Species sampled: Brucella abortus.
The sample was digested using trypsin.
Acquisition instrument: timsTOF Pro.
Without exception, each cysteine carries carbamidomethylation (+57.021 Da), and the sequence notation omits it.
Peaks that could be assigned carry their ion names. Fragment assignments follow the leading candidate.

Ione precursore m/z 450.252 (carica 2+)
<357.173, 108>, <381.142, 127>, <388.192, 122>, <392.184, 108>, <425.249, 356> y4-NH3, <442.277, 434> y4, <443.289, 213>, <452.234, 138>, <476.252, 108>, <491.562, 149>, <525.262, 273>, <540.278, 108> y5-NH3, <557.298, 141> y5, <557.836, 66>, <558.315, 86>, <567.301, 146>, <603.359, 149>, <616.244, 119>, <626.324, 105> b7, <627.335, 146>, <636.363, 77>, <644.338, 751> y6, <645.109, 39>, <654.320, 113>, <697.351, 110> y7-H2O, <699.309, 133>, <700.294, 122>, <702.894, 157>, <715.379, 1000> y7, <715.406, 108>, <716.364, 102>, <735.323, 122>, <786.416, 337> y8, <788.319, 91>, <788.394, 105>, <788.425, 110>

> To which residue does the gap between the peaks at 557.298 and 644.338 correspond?
For a gap of 87.040, the match is serine (S), with residue mass 87.032.

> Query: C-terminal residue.
R, arginine.

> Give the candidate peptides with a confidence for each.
{"LAASDAPVR": "firm, 99%"}

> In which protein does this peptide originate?
Uncharacterized protein (BruAb1_0710, Q57E49), residues 51 to 59.

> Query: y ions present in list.
y4, y5, y6, y7 and y8.